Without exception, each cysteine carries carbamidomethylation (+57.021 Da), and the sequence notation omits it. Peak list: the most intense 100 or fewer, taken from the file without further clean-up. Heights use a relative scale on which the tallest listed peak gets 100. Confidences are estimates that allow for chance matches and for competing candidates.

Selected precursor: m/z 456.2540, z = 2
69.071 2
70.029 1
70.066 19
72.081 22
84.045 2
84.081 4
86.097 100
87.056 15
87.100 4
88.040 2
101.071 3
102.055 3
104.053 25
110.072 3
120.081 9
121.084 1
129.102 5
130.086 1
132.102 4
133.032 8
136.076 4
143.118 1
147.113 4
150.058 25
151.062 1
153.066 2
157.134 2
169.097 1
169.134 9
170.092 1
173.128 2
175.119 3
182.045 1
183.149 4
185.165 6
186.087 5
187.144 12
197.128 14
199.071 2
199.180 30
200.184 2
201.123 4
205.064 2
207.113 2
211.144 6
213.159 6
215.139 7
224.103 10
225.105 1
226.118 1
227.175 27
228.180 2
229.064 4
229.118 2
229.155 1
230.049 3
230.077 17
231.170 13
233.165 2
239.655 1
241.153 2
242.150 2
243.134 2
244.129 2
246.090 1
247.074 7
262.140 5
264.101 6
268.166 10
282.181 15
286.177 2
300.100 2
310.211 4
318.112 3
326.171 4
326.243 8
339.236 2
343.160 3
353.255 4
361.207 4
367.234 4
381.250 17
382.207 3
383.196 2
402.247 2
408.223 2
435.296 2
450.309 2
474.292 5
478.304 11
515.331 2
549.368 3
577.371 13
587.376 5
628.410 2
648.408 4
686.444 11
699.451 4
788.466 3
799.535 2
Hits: {"VPIAPVANM": "near certain, 99%"}
Elemental formula: C41H70N10O11S
Precursor mass error: -1.3 ppm
Matched intensity: 53%
Cleavages seen: 7 of 8
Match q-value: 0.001
Protein match: Class II aldolase/adducin N-terminal domain-containing protein (NEMVEDRAFT_v1g204900, A7S0I0)
Protein positions: 206-214
Order not fixed by the main ion series: V1-P2
Ions assigned:
70.07: P immonium
72.08: V immonium
86.10: L/I immonium
87.06: N immonium
87.10: L/I immonium M+1
104.05: M immonium
150.06: y1
151.06: y1 M+1
169.10: int AP
169.13: a2
183.15: int PI-28
186.09: int AN
197.13: b2
211.14: int PI
246.09: y2-18
247.07: y2-17
264.10: y2
268.17: int APV
282.18: int PIA
310.21: b3
318.11: y3-17
353.26: a4
381.25: b4
382.21: int PVAN
450.31: a5
478.30: b5
577.37: b6
648.41: b7

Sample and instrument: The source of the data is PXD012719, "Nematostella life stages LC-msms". The sample was prepared from Nematostella vectensis. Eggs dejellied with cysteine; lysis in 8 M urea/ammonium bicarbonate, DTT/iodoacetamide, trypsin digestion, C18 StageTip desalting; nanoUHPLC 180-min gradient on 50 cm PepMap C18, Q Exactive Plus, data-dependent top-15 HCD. For digestion, trypsin was used. Fragment m/z values are singly charged equivalents where a charge could be assigned, and as recorded otherwise.